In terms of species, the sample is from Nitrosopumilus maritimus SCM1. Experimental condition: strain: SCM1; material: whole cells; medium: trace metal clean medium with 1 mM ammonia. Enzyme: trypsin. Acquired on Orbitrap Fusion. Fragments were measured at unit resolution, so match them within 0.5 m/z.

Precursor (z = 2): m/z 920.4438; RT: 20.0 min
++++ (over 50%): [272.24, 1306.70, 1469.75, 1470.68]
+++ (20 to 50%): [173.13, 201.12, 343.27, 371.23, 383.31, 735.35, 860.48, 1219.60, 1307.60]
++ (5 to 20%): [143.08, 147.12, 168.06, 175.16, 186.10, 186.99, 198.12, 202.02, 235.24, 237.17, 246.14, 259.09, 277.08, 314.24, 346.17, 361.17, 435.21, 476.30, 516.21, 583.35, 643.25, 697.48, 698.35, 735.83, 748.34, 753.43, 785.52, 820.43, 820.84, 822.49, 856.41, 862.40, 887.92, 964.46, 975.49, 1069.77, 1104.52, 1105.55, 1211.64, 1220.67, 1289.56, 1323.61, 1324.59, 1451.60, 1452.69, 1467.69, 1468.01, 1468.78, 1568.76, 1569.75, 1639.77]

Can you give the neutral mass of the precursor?
1838.873 Da, i.e. (m/z − 1.00728) × 2.

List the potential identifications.
TVAVYSDEDYNSLHVK [99%]

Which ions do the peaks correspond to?
147.12,y1
173.13,a2
201.12,b2
246.14,y2
272.24,b3
343.27,a4
371.23,b4
383.31,y3
516.21,b5-H2O
583.35,y5
697.48,y6
735.35,y12++
820.43,y14++
860.48,y7
975.49,y8
1104.52,y9
1105.55,y9 iso1
1219.60,y10
1220.67,y10 iso1
1289.56,y11-NH3
1306.70,y11
1307.60,y11 iso1
1451.60,y12-H2O
1469.75,y12
1470.68,y12 iso1
1568.76,y13
1569.75,y13 iso1
1639.77,y14

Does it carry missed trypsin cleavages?
None.